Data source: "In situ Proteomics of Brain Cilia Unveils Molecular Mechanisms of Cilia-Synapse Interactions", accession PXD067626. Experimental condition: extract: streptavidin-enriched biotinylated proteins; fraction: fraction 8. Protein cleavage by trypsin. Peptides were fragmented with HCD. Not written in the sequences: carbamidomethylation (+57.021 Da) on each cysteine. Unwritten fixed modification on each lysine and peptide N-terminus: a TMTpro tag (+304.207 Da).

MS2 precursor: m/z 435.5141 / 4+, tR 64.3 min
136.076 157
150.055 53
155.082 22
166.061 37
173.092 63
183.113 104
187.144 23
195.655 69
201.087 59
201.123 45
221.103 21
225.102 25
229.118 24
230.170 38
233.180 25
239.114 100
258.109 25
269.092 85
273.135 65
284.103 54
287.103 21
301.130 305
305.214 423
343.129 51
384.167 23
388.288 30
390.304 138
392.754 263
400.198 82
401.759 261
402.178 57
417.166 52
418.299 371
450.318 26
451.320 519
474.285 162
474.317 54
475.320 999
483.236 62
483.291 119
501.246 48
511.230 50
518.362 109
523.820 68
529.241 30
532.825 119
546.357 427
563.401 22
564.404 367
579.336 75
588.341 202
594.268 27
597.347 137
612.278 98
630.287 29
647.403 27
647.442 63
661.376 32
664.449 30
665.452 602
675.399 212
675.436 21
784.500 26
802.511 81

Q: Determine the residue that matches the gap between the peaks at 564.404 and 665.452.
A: gap=101.048; residue=threonine (T); residue mass=101.048

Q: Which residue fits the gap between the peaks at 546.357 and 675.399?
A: A residue mass of 129.043, that of glutamate (E), matches the observed gap of 129.042.

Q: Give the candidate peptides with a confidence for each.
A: LGAEVYHTLK (confident)

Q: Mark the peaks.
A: 451.320 -> y1, 564.404 -> y2, 665.452 -> y3, 802.511 -> y4, 401.759 -> y4++, 483.291 -> y5++, 532.825 -> y6++, 597.347 -> y7++, 661.376 -> y9++, 418.299 -> b1, 475.320 -> b2, 546.357 -> b3, 675.399 -> b4, 647.442 -> y3-H2O, 784.500 -> y4-H2O, 392.754 -> y4-H2O++, 474.285 -> y5-H2O++, 523.820 -> y6-H2O++, 588.341 -> y7-H2O++, 390.304 -> a1, 518.362 -> a3, 647.403 -> a4, 173.092 -> internal-AE-CO, 201.087 -> internal-AE, 201.123 -> internal-EV-CO, 221.103 -> internal-HT-H2O, 229.118 -> internal-EV, 239.114 -> internal-HT, 258.109 -> internal-GAE, 273.135 -> internal-YH-CO, 301.130 -> internal-YH, 384.167 -> internal-YHT-H2O, 400.198 -> internal-VYH, 402.178 -> internal-YHT, 501.246 -> internal-VYHT, 529.241 -> internal-EVYH, 136.076 -> imm Y, 305.214 -> intact tag

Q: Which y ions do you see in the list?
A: y1, y2, y3, y4, y5, y6, y7 and y9.